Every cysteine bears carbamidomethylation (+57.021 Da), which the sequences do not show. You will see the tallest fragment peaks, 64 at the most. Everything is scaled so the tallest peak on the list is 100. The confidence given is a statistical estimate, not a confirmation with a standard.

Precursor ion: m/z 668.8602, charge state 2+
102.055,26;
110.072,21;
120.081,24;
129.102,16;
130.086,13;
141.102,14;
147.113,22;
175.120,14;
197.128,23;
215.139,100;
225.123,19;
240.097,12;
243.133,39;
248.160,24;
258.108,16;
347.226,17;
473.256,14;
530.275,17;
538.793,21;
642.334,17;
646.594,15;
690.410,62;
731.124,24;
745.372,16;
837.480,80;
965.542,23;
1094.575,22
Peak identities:
- 147.11: y(1)+ +K
- 248.16: y(2)+ +T
- 347.23: y(3)+ +V
- 690.41: y(5)+ +TK(gg)
- 837.48: y(6)+ +F
- 965.54: y(7)+ +Q
- 1094.58: y(8)+ +E
- 243.13: b(2)+ +EL
- 129.10: y(1)-H2O+
- 130.09: y(1)-NH3+
- 538.79: y(8)-H2O++
- 225.12: b(2)-H2O+
- 102.06: a(1)+
- 215.14: a(2)+
- 240.10: int EQ-H2O
- 258.11: int EQ
- 120.08: imm(F)
Putative IDs:
1. ELEQFTK(gg)VTK 0.99
Modified residues: a diglycine remnant of ubiquitin on K7; Mass error: +1.8 ppm; Matched intensity: 75%; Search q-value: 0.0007; Observed mass: 1335.706 Da; Order not shown by the fragments: E1-L2, T6-K7

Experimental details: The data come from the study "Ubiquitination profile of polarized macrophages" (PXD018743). The sample was sourced from Mus musculus. Enzymatic digestion was performed using trypsin. Fragment spectra were generated by HCD and measured on Q Exactive.